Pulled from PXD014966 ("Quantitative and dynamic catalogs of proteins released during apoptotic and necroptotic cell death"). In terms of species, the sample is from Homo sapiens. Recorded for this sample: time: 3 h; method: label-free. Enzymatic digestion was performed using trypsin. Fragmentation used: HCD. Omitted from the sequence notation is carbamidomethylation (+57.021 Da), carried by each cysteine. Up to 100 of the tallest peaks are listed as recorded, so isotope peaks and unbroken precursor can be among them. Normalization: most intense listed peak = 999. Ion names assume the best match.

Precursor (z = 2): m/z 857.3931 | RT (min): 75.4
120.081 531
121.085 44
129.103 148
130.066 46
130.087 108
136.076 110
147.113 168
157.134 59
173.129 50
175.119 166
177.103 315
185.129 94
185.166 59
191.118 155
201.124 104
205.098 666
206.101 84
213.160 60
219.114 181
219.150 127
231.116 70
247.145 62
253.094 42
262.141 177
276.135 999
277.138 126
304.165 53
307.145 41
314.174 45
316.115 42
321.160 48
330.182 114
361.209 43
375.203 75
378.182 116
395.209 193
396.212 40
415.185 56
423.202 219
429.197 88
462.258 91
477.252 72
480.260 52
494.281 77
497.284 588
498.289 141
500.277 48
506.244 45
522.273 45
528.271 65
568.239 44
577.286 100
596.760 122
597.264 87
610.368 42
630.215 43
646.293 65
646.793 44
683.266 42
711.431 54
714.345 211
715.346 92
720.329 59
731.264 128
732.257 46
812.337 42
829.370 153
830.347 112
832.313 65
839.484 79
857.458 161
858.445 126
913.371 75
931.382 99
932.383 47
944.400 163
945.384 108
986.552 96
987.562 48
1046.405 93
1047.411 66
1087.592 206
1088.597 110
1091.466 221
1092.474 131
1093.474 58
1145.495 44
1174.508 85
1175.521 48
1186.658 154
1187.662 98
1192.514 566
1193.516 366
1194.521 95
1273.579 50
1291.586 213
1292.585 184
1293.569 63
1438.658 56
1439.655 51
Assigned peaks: 147.113 y(1)+; 262.141 y(2)+; 361.209 y(3)+; 462.258 y(4)+; 577.286 y(5)+; 714.345 y(6)+; 829.370 y(7)+; 415.185 y(7)++; 944.400 y(8)+; 1091.466 y(9)+; 1192.514 y(10)+; 596.760 y(10)++; 1291.586 y(11)+; 646.293 y(11)++; 1438.658 y(12)+; 205.098 b(2)+; 276.135 b(3)+; 423.202 b(4)+; 522.273 b(5)+; 129.103 y(1)-H2O+; 130.087 y(1)-NH3+; 812.337 y(7)-NH3+; 1174.508 y(10)-H2O+; 1273.579 y(11)-H2O+; 177.103 a(2)+; 395.209 a(4)+; 494.281 a(5)+; 173.129 int VT-CO; 191.118 int FA-CO; 201.124 int VT; 219.114 int FA; 219.150 int FV-CO; 247.145 int FV; 253.094 int DH; 120.081 imm F; 121.085 imm F iso1; 206.101 b(2)+ iso1; 277.138 b(3)+ iso1; 396.212 a(4)+ iso1; 597.264 y(10)++ iso1; 646.793 y(11)++ iso1; 715.346 y(6)+ iso1; 1092.474 y(9)+ iso1; 1093.474 y(9)+ iso2; 1193.516 y(10)+ iso1; 1194.521 y(10)+ iso2; 1292.585 y(11)+ iso1; 1439.655 y(12)+ iso1
Sequence: GFAFVTFDDHDTVDK - firm
Modifications: none
Mass error: +2.0 ppm
Share of listed intensity explained: 63%
Bond coverage: 13 of 14
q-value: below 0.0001
From protein: Heterogeneous nuclear ribonucleoprotein A3 (HNRNPA3, P51991)
Protein positions: 168-182
Neutral mass: 1712.772 Da